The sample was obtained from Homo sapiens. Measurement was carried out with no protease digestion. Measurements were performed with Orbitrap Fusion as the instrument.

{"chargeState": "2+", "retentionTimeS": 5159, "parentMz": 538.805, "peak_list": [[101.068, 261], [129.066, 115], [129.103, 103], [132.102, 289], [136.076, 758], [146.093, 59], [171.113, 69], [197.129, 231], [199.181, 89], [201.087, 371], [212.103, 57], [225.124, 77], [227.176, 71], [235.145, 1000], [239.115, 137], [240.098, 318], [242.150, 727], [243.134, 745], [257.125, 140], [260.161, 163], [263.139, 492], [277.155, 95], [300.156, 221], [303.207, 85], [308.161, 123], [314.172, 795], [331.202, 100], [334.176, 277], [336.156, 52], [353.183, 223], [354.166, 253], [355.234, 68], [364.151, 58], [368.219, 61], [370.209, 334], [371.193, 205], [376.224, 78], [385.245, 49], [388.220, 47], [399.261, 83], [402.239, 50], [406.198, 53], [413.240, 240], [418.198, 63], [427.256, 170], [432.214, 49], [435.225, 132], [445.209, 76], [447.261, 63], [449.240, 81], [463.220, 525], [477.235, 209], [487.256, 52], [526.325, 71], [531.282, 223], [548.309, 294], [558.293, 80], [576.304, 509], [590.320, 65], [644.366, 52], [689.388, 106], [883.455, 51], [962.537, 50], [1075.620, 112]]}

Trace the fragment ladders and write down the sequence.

For the precursor at m/z 538.805 in charge state 2+, the neutral mass is 1075.595 Da.

y series (read from the C-terminus; start 19.018, water plus a proton):
y1 132.102: +113.084 = L/I
y2 260.161: +128.059 = Q
y3 388.220: +128.059 = Q
Interval from the last y ion to the full peptide (MH+): 688.38 = a gap of unknown composition

b ladder from the N-terminus, baseline proton = 1.007:
b2 263.139: +262.132 = a gap that fits V + Y (order open)
b3 334.176: +71.037 = A
b4 463.220: +129.044 = E
b5 576.304: +113.084 = L/I
b6 689.388: +113.084 = L/I
Whole peptide (MH+, less water) minus the last b ion: 369.20 = a gap of unknown composition

These singly charged ions give only part of the sequence: [262.132 Da]AELLQQL. Each L may be isoleucine.

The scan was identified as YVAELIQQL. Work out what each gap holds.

262.132 Da is YV, whose residues add up to 262.132.
Its calculated mass is 1075.591 Da, and the precursor gives 1075.595.

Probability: 0.99
Labelled peaks: 132.102 [y1], 260.161 [y2], 388.220 [y3], 263.139 [b2], 334.176 [b3], 463.220 [b4], 576.304 [b5], 689.388 [b6], 242.150 [y2-H2O], 243.134 [y2-NH3], 370.209 [y3-H2O], 371.193 [y3-NH3], 445.209 [b4-H2O], 558.293 [b5-H2O], 235.145 [a2], 435.225 [a4], 548.309 [a5], 171.113 [int. VA], 199.181 [int. LI-CO], 201.087 [int. AE], 227.176 [int. LI], 257.125 [int. QQ], 300.156 [int. VAE], 314.172 [int. AEL], 355.234 [int. LIQ], 413.240 [int. VAEL], 427.256 [int. AELI], 136.076 [Imm-Y]